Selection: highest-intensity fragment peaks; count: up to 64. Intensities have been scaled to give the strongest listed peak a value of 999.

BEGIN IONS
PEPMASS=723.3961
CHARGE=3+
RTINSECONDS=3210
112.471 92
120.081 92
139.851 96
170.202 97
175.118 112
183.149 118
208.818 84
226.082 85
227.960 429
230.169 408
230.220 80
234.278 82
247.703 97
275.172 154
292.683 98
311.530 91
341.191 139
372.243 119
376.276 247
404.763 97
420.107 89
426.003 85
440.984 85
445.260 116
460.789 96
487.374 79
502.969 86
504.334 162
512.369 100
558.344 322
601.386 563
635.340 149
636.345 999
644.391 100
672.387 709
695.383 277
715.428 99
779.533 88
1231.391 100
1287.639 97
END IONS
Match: (tmt)-TNLNPINEEAQNPQK(tmt)
Estimated probability: 0.99
Modifications: a TMT 6/10/11-plex tag on the N-terminus and a TMT 6/10/11-plex tag on K15
Calculated mass: 2167.1639 Da
Observed mass: 2167.166 Da
Fragment annotation: tag ion = 230.169, y3-NH3^2 = 292.683, y1 = 376.276, b2 = 445.260, y2 = 504.334, b3 = 558.344, y3 = 601.386, a4 = 644.391, b4 = 672.387, y4 = 715.428

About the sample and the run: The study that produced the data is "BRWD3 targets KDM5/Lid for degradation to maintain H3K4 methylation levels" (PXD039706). The material is from Drosophila melanogaster. Recorded for this sample: material: embryos; time: 18-24 h after egg laying; extract: anti-HA immunoprecipitation; mixed conditions: BRWD3-HA IP and Oregon-R control IP, 3 replicates each. Digestion was done with trypsin. The mass spectrometer used was Orbitrap Fusion, with HCD as the fragmentation method.